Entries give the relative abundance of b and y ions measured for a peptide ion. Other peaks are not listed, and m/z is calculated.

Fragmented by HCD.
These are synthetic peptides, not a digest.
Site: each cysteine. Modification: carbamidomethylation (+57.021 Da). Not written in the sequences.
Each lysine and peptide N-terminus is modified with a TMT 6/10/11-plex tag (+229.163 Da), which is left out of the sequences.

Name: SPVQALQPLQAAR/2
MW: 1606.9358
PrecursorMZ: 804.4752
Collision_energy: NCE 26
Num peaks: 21
175.119 190 y1
246.156 30 y2
317.202 999 b1
414.255 20 b2
445.252 40 y4
513.323 160 b3
548.317 20 y10^2+
641.382 200 b4
655.389 390 y6
712.419 210 b5
783.447 290 y7
825.503 220 b6
896.531 180 y8
953.562 549 b7
967.568 220 y9
1095.627 190 y10
1163.699 50 b9
1194.695 40 y11
1291.748 919 y12
1362.794 30 b11
1433.831 80 b12

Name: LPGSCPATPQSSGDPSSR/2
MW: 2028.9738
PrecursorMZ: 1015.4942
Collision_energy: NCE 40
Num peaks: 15
175.119 80 y1
262.151 20 y2
343.254 230 b1
446.236 999 y4
497.328 20 b3
584.361 30 b4
705.316 10 y7
744.391 50 b5
792.348 10 y8
912.481 30 b7
1013.529 20 b8
1017.460 90 y10
1118.507 20 y11
1286.597 60 y13
1687.734 60 y17

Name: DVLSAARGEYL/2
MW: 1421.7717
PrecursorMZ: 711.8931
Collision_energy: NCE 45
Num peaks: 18
132.102 40 y1
295.165 130 y2
345.197 999 b1
444.266 430 b2
471.782 50 b7^2+
500.293 20 b8^2+
557.350 330 b3
564.814 40 b9^2+
637.330 30 y5
644.382 370 b4
646.346 10 b10^2+
708.367 30 y6
715.419 280 b5
779.405 30 y7
786.456 110 b6
866.437 100 y8
979.521 50 y9
1078.589 140 y10

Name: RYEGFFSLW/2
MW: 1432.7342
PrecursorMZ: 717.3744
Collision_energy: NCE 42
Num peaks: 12
205.097 999 y1
318.181 130 y2
368.203 360 b4^2+
386.271 340 b1
441.737 699 b5^2+
515.271 529 b6^2+
558.787 360 b7^2+
678.377 370 b3
735.399 410 b4
882.467 859 b5
1029.536 340 b6
1116.568 509 b7

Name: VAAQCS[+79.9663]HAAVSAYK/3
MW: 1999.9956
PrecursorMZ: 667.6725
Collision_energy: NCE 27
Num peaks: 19
329.239 40 b1
376.276 210 y1
400.276 30 b2
532.233 300 b7^2+
538.309 80 y8^2+
539.339 320 y2
567.752 699 b8^2+
599.371 60 b4
603.270 969 b9^2+
610.376 290 y3
652.805 799 b10^2+
696.321 80 b11^2+
697.408 999 y4
731.839 50 b12^2+
759.402 40 b5
796.477 440 y5
867.514 430 y6
938.551 130 y7
1075.610 40 y8

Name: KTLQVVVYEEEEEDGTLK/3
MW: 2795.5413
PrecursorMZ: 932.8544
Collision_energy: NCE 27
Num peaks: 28
376.276 320 y1
465.313 120 b4^2+
489.360 200 y2
514.847 280 b5^2+
564.381 679 b6^2+
575.295 40 y8^2+
590.407 80 y3
613.915 999 b7^2+
647.429 360 y4
695.447 320 b8^2+
759.968 440 b9^2+
762.456 240 y5
824.490 320 b10^2+
889.011 360 b11^2+
891.498 240 y6
953.532 360 b12^2+
1018.054 200 b13^2+
1020.541 160 y7
1075.567 200 b14^2+
1104.078 40 b15^2+
1127.755 80 b6
1149.584 80 y8
1154.602 80 b16^2+
1211.144 40 b17^2+
1226.824 80 b7
1278.626 80 y9
1407.669 40 y10
1570.732 40 y11

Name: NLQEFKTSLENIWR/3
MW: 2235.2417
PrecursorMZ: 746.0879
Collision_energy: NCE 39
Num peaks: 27
175.119 829 y1
344.213 569 b1
361.198 200 y2
457.297 300 b2
474.282 50 y3
585.356 280 b3
588.325 370 y4
609.866 380 b6^2+
660.390 170 b7^2+
688.398 140 y9^2+
703.906 300 b8^2+
714.398 330 b4
717.368 100 y5
760.448 200 b9^2+
761.933 330 y10^2+
824.969 470 b10^2+
826.454 150 y11^2+
830.452 90 y6
861.467 110 b5
881.991 999 b11^2+
890.483 220 y12^2+
917.484 150 y7
938.533 290 b12^2+
947.025 200 y13^2+
1018.532 240 y8
1031.572 260 b13^2+
1375.790 20 y9

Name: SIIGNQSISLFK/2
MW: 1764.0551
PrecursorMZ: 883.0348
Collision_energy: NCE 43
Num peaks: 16
317.202 999 b1
376.276 370 y1
430.286 609 b2
523.344 210 y2
543.370 210 b3
600.392 100 b4
636.428 70 y3
714.435 100 b5
723.460 150 y4
836.544 30 y5
842.493 80 b6
923.576 40 y6
929.525 80 b7
1042.609 20 b8
1129.641 30 b9
1222.699 20 y9

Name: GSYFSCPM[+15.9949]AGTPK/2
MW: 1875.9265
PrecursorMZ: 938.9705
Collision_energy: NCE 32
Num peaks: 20
287.192 50 b1
374.224 90 b2
376.276 170 y1
473.328 999 y2
473.765 20 y7^2+
537.287 170 b3
574.376 60 y3
631.398 170 y4
684.355 210 b4
702.435 120 y5
771.387 160 b5
931.418 430 b6
946.523 150 y7
1028.471 20 b7
1106.554 40 y8
1175.506 20 b8
1193.586 40 y9
1246.543 40 b9
1303.565 20 b10
1404.613 90 b11